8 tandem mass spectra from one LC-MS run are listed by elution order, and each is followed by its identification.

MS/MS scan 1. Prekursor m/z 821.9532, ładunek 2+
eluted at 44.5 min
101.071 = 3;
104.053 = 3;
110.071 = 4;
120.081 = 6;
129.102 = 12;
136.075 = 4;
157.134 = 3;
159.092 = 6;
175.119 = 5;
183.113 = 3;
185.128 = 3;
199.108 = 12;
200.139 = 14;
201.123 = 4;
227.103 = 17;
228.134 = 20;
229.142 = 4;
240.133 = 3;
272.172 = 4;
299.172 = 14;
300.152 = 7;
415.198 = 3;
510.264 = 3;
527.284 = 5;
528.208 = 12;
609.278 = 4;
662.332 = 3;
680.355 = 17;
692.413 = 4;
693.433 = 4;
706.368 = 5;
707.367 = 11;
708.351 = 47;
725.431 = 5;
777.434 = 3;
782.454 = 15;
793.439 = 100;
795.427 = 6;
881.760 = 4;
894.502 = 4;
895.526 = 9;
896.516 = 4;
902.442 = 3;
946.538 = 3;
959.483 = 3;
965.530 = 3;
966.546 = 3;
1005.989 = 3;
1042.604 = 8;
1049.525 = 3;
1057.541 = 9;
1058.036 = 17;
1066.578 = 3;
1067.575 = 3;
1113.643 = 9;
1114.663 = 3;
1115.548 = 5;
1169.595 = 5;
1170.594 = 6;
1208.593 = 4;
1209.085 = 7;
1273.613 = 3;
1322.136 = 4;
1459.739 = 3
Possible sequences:
* LGMEVAFLGPGSLVPR (prob. 0.90)
Modifications: none | Monoisotopic mass: 1641.8912 Da | Precursor mass error: +0.4 ppm | Intensity explained: 11% | Bond coverage: 6 of 15 | Stretches of unproven order: L1-V5, F7-L8, P10-V14
Peak annotations: 104.053 -> imm(M) | 120.081 -> imm(F) | 175.119 -> y1 | 272.172 -> y2 | 725.431 -> y7 | 782.454 -> y8 | 1042.604 -> y10 | 1113.643 -> y11
Likely interfering peptide: NLALDLPEWDPTLCIQCGKCTAVCPHAVIR, charge 4, m/z 820.66; its peaks: 228.134 -> b2 | 299.172 -> b3 | 527.284 -> b5 | 795.427 -> y7 | 894.502 -> y8 | 965.530 -> y9 | 1066.578 -> y10 | 1169.595 -> y11

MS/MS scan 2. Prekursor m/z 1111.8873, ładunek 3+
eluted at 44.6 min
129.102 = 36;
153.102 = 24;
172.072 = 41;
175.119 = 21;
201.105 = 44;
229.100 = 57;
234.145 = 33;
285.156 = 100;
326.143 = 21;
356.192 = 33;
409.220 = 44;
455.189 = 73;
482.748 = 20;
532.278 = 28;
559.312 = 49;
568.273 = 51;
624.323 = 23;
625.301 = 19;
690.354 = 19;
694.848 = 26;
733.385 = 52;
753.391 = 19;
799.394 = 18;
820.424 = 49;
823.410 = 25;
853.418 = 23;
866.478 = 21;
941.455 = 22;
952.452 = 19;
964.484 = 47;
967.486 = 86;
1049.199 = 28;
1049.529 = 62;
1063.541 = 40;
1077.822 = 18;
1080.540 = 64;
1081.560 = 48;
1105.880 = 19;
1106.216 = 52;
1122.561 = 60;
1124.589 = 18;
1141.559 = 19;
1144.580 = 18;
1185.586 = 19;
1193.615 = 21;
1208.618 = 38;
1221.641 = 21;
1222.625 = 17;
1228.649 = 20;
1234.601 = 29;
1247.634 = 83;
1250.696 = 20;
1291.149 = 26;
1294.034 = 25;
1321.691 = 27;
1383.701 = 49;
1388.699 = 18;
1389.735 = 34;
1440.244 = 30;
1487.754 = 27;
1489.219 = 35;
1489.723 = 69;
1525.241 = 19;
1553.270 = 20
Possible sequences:
* TSHEIGKIADITDDTLNGMIKQEWLDSFR (prob. 0.99)
Modifications: none | Monoisotopic mass: 3332.6347 Da | Precursor mass error: +1.6 ppm | Intensity explained: 43% | Bond coverage: 16 of 28 | Stretches of unproven order: T1-S2, A9-D10, I11-T15, L16-G18, K21-Q22, W24-D26, S27-F28
Peak annotations: 175.119 -> y1 | 285.156 -> internal LNG | 326.143 -> b3 | 409.220 -> y3 | 455.189 -> b4 | 568.273 -> b5 | 625.301 -> b6 | 753.391 -> b7 | 799.394 -> b15^2 | 823.410 -> y6 | 866.478 -> b8 | 941.455 -> b18^2 | 952.452 -> y7 | 1049.199 -> y27^3 | 1049.529 -> y27^3 13C | 1063.541 -> b20^2 | 1105.880 -> parent-18^3 | 1106.216 -> parent-17^3 | 1141.559 -> y19^2 | 1208.618 -> y9 | 1234.601 -> y21^2 | 1247.634 -> b23-17^2 | 1291.149 -> y22^2 | 1321.691 -> y10 | 1383.701 -> y24^2 | 1440.244 -> y25^2

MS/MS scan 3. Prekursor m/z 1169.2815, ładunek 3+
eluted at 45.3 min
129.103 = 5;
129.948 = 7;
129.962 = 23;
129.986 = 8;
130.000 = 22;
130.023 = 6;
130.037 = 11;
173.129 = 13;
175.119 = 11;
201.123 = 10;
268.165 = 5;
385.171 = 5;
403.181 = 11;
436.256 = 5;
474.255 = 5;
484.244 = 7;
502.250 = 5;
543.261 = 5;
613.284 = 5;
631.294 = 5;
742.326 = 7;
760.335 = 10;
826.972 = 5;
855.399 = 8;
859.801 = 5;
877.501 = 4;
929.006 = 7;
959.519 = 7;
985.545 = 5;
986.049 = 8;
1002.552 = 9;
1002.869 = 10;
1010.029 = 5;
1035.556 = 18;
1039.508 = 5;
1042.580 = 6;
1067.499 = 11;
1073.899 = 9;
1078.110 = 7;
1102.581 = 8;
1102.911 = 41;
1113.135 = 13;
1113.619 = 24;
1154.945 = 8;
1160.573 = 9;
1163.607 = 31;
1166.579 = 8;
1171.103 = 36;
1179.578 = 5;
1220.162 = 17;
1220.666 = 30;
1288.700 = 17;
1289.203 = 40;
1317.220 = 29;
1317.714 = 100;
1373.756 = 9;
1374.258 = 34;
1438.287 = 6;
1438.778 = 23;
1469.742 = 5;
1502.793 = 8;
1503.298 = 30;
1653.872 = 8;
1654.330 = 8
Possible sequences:
* TVSDVEELGHVDAALLCTPTRSVEETALPLLAR (prob. 0.90)
Modifications: none | Monoisotopic mass: 3504.8134 Da | Precursor mass error: +2.6 ppm | Intensity explained: 42% | Bond coverage: 15 of 32 | Stretches of unproven order: T1-V2, S3-D4, A13-L15, P19-A32
Peak annotations: 173.129 -> a2 | 175.119 -> y1 | 201.123 -> b2 | 385.171 -> b4-18 | 403.181 -> b4 | 474.255 -> a5 | 484.244 -> b5-18 | 502.250 -> b5 | 613.284 -> b6-18 | 631.294 -> b6 | 742.326 -> b7-18 | 760.335 -> b7 | 826.972 -> y15^2 | 855.399 -> b8-18 | 877.501 -> y16^2 | 929.006 -> y17^2 | 985.545 -> y18^2 | 986.049 -> y18^2 13C | 1039.508 -> a10 | 1067.499 -> b10 | 1102.581 -> y31^3 | 1113.135 -> y21^2 | 1163.607 -> parent-17^3 | 1166.579 -> b11 | 1220.162 -> y23^2 | 1220.666 -> y23^2 13C | 1288.700 -> y24^2 | 1289.203 -> y24^2 13C | 1317.220 -> y25^2 | 1373.756 -> y26^2 | 1438.287 -> y27^2 | 1502.793 -> y28^2

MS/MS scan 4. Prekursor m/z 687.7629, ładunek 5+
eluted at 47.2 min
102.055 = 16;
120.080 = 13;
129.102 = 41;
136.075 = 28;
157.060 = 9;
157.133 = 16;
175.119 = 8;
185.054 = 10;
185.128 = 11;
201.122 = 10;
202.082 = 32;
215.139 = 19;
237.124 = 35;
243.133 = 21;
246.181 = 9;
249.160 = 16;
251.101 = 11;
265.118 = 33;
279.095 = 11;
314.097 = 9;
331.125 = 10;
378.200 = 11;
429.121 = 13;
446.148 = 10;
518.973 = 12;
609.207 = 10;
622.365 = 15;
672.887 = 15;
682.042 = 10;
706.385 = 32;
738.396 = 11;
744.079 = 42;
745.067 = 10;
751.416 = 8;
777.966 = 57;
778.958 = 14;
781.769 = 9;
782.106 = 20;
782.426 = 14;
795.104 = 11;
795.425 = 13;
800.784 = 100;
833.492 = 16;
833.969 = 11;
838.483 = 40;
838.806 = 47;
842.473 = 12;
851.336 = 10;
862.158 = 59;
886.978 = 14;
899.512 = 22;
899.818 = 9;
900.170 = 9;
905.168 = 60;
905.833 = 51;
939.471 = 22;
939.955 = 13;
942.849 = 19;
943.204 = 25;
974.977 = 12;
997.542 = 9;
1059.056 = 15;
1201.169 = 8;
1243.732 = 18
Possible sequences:
* SNEDYLEAIGLLSEKNGTAQVRDIAEMLKVK (prob. 0.90)
Modifications: none | Monoisotopic mass: 3433.7763 Da | Precursor mass error: +0.5 ppm | Intensity explained: 54% | Bond coverage: 13 of 30 | Stretches of unproven order: S1-N2, S13-K15, N16-K29, V30-K31
Peak annotations: 102.055 -> imm(E) | 129.102 -> y1-18 | 136.075 -> imm(Y) | 157.133 -> internal AI-28 | 185.054 -> b2-17 | 185.128 -> internal AI | 201.122 -> internal LS | 202.082 -> b2 | 215.139 -> internal LE-28 | 243.133 -> internal LE | 246.181 -> y2 | 251.101 -> internal DY-28 | 279.095 -> internal DY | 314.097 -> b3-17 | 331.125 -> b3 | 429.121 -> b4-17 | 446.148 -> b4 | 609.207 -> b5 | 706.385 -> y19^3 | 744.079 -> y20^3 | 781.769 -> y21^3 | 782.106 -> y21^3 13C | 800.784 -> y22^3 | 838.483 -> y23^3 | 851.336 -> b7 | 862.158 -> y24^3 | 886.978 -> y16^2 | 905.168 -> y25^3 | 942.849 -> y26^3 | 1059.056 -> y19^2

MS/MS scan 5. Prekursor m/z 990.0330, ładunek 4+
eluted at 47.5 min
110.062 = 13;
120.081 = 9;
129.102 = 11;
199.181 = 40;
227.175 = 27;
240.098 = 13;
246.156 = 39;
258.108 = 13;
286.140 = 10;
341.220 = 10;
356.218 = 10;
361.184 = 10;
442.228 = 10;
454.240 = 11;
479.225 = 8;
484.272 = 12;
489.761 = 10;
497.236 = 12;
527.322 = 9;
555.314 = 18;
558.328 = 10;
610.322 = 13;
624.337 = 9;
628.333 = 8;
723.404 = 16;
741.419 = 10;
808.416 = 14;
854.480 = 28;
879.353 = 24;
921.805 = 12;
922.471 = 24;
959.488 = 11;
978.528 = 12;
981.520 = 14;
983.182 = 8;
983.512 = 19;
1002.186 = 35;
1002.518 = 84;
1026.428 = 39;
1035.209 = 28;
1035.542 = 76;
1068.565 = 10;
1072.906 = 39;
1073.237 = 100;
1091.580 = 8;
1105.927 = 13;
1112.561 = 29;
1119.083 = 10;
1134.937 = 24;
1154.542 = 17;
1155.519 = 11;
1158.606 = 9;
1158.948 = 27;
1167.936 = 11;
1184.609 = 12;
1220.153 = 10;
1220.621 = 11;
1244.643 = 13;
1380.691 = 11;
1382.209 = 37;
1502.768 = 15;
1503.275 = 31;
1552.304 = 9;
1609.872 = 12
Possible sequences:
* LIEQASVIVGALPYLQAYRDKTFLIKFGGSAMDDAR (prob. 0.90)
Modifications: none | Monoisotopic mass: 3956.0870 Da | Precursor mass error: +4.0 ppm | Intensity explained: 73% | Bond coverage: 17 of 35 | Stretches of unproven order: P13-F23, G28-D33, A35-R36
Peak annotations: 120.081 -> imm(F) | 199.181 -> a2 | 227.175 -> b2 | 240.098 -> internal EQ-18 | 246.156 -> y2 | 258.108 -> internal EQ | 341.220 -> internal IVGA | 356.218 -> b3 | 361.184 -> y3 | 442.228 -> internal IEQA | 484.272 -> b4 | 527.322 -> a5 | 555.314 -> b5 | 624.337 -> b6-18 | 723.404 -> b7-18 | 741.419 -> b7 | 879.353 -> y9 | 921.805 -> y24^3 | 959.488 -> y25^3 | 983.182 -> y26^3 | 983.512 -> y26^3 13C | 1002.186 -> y27^3 | 1002.518 -> y27^3 13C | 1026.428 -> y10 | 1035.209 -> y28^3 | 1035.542 -> y28^3 13C | 1072.906 -> y29^3 | 1073.237 -> y29^3 13C | 1105.927 -> y30^3 | 1134.937 -> y31^3 | 1154.542 -> y11 | 1158.606 -> y32^3 | 1158.948 -> y32^3 13C | 1380.691 -> y13 | 1382.209 -> y24^2 | 1502.768 -> y27^2 | 1503.275 -> y27^2 13C | 1552.304 -> y28^2

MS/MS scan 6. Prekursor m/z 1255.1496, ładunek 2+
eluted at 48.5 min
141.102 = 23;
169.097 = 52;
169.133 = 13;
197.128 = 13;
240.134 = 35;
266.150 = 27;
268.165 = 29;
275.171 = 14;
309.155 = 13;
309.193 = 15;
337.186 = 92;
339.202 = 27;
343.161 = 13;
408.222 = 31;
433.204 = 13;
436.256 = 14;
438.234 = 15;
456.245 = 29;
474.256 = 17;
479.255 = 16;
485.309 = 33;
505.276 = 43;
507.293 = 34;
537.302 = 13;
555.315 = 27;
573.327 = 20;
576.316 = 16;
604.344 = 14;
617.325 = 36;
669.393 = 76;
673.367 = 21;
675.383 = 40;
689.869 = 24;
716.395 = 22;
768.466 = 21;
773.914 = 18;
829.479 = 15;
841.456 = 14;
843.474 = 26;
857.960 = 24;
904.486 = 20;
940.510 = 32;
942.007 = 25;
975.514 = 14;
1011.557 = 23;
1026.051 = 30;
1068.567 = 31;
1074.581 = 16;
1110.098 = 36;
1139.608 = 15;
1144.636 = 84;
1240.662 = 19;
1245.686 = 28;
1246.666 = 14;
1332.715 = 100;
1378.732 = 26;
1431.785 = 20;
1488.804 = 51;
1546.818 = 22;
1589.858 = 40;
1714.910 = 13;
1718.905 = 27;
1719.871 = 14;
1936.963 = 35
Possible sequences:
* TTGTLVSMETGVSTPFALVALEER (prob. 0.99)
Modifications: none | Monoisotopic mass: 2508.2782 Da | Precursor mass error: +2.6 ppm | Intensity explained: 32% | Bond coverage: 13 of 23 | Stretches of unproven order: T1-L5, S7-M8, P15-A17, A20-L21, E22-R24
Peak annotations: 343.161 -> b4-18 | 433.204 -> y3 | 456.245 -> b5-18 | 474.256 -> b5 | 555.315 -> b6-18 | 573.327 -> b6 | 617.325 -> y5 | 716.395 -> y6 | 829.479 -> y7 | 1144.636 -> y10 | 1245.686 -> y11 | 1332.715 -> y12 | 1431.785 -> y13 | 1488.804 -> y14 | 1589.858 -> y15 | 1718.905 -> y16 | 1936.963 -> y18

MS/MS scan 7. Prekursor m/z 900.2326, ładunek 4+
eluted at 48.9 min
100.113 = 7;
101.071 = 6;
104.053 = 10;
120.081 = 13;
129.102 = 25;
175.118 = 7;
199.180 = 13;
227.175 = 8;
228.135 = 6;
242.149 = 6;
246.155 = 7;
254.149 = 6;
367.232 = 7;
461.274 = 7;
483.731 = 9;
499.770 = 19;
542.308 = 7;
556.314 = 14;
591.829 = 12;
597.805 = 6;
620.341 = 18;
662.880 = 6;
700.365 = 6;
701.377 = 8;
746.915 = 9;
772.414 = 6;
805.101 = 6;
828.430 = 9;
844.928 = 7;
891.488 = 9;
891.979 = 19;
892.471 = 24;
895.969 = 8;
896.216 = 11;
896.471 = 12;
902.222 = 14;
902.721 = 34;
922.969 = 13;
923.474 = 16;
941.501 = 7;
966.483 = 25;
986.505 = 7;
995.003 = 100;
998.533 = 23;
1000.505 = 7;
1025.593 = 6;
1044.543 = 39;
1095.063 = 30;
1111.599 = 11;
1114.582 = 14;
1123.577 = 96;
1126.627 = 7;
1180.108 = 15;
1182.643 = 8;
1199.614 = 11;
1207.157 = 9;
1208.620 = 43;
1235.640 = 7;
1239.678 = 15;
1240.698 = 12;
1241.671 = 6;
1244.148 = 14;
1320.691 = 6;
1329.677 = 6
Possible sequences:
* MTEKPIQLGLAGLGTVGSGVYETLCRNHALLEAR (prob. 0.99)
Modifications: none | Monoisotopic mass: 3596.8807 Da | Precursor mass error: +5.7 ppm | Intensity explained: 75% | Bond coverage: 18 of 33 | Stretches of unproven order: M1-I6, G19-V20, Y21-L24, C25-R26, N27-E32
Peak annotations: 101.071 -> imm(Q) | 104.053 -> imm(M) | 175.118 -> y1 | 199.180 -> internal LL-28 | 227.175 -> internal LL | 228.135 -> internal GLG | 242.149 -> internal IQ | 246.155 -> y2 | 499.770 -> b9^2 | 556.314 -> b10^2 | 591.829 -> b11^2 | 620.341 -> b12^2 | 700.365 -> b6 | 746.915 -> b15-18^2 | 828.430 -> b7 | 844.928 -> y14^2 | 892.471 -> b26^3 | 895.969 -> parent-17^4 | 896.216 -> parent-17^4 13C | 896.471 -> parent-17^4 13C2 | 922.969 -> y16^2 | 923.474 -> y16^2 13C | 941.501 -> b8 | 966.483 -> y17^2 | 986.505 -> y18-17^2 | 995.003 -> y18^2 | 998.533 -> b9 | 1044.543 -> y19^2 | 1095.063 -> y20^2 | 1111.599 -> b10 | 1114.582 -> y21-18^2 | 1123.577 -> y21^2 | 1180.108 -> y22^2 | 1182.643 -> b11 | 1199.614 -> y23-18^2 | 1208.620 -> b24^2 | 1235.640 -> y24-17^2 | 1239.678 -> b12 | 1244.148 -> y24^2 | 1320.691 -> y26-17^2 | 1329.677 -> b26-17^2

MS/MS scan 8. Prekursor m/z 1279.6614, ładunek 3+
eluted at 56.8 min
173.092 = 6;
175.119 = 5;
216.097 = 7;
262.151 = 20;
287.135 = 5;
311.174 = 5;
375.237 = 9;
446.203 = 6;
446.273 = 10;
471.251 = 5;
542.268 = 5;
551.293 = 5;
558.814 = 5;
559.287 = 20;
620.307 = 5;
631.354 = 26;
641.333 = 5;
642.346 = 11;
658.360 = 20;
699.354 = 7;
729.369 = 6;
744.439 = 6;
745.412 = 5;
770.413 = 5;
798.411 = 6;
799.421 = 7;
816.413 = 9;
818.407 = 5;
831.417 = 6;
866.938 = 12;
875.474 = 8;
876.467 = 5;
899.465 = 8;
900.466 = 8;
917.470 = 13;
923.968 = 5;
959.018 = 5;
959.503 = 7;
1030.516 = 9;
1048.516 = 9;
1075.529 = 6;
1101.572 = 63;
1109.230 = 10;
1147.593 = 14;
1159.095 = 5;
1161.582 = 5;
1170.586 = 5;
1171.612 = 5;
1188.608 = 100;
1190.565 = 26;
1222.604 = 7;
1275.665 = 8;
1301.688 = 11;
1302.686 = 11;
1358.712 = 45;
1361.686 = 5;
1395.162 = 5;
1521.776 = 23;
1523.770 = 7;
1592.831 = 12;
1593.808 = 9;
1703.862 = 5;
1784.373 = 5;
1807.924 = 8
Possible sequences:
* LVTNMVSATMVQSLGEALAISQAYGISPEMLGQAISR (prob. 0.99)
Modifications: none | Monoisotopic mass: 3835.9522 Da | Precursor mass error: +2.6 ppm | Intensity explained: 71% | Bond coverage: 19 of 36 | Stretches of unproven order: L1-M5, S7-T9, Q12-I20, S21-Q22, P28-E29, G32-Q33
Peak annotations: 173.092 -> internal AT | 175.119 -> y1 | 216.097 -> internal TN | 262.151 -> y2 | 287.135 -> internal SQA | 375.237 -> y3 | 446.273 -> y4 | 542.268 -> b5-17 | 551.293 -> y10^2 | 559.287 -> b5 | 631.354 -> y6 | 641.333 -> b6-17 | 642.346 -> y12-18^2 | 658.360 -> b6 | 744.439 -> y7 | 798.411 -> b8-18 | 875.474 -> y8 | 899.465 -> b9-18 | 900.466 -> b9-18 13C | 917.470 -> b9 | 1030.516 -> b10-18 | 1048.516 -> b10 | 1101.572 -> y10 | 1147.593 -> b11 | 1170.586 -> y11-18 | 1188.608 -> y11 | 1301.688 -> y12 | 1302.686 -> y12 13C | 1358.712 -> y13 | 1521.776 -> y14 | 1592.831 -> y15 | 1703.862 -> y16-17 | 1807.924 -> y17

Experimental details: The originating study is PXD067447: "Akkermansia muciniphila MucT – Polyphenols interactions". Species sampled: Akkermansia muciniphila ATCC BAA-835. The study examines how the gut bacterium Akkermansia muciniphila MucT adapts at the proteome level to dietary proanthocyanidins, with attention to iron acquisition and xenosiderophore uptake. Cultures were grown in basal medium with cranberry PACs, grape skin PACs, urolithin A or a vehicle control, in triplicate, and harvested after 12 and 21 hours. The proteins underwent trypsin digestion. Mass spectrometer Orbitrap Exploris 480, fragmentation HCD.